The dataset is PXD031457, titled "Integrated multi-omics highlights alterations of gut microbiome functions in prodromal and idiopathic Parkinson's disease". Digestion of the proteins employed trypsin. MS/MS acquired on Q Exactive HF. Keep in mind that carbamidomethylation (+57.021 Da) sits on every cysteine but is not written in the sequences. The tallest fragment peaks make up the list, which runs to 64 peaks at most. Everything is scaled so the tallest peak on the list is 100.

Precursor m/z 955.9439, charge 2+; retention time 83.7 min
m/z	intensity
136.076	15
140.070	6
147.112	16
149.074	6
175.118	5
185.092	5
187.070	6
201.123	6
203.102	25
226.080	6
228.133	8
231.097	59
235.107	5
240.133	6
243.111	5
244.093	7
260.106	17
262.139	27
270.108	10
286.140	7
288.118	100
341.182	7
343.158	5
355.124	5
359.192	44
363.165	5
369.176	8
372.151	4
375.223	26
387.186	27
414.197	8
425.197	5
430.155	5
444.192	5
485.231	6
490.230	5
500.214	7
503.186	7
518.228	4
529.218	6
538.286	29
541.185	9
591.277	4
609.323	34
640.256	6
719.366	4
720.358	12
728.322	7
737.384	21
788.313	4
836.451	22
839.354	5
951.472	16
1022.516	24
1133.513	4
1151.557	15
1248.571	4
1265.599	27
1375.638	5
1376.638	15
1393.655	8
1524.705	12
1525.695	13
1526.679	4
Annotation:
- b3, 288.118
- b2, 231.097
- a4, 359.192
- y5, 609.323
- y4, 538.286
- y2, 262.139
- y11, 1265.599
- b4, 387.186
- y3, 375.223
- a2, 203.102
- y9, 1022.516
- y7, 836.451
- y6, 737.384
- internal-MQ, 260.106
- y8, 951.472
- y1, 147.112
- imm. Y, 136.076
- y10, 1151.557
- y12-NH3, 1376.638
- y6-NH3, 720.358
- y13, 1524.705
- b3-H2O, 270.108
- internal-ADVQ, 414.197
- b4-H2O, 369.176
- y12, 1393.655
- internal-VQ, 228.133
- internal-NE, 244.093
- b5-H2O, 500.214
- internal-EGV, 286.140
- internal-EG, 187.070
- internal-NE-H2O, 226.080
- internal-AY, 235.107
- internal-DVQ, 343.158
- internal-NEAD, 430.155
- internal-QAY, 363.165
- a5, 490.230
- y12-H2O, 1375.638
- internal-QN, 243.111
- b5, 518.228
- y11-NH3, 1248.571
- internal-QNE, 372.151
- y6-H2O, 719.366
Candidate sequences:
1. TEGVMQNEADVQAYLDK (confidence 99%)
Error: +0.3 ppm; Intensity explained: 85%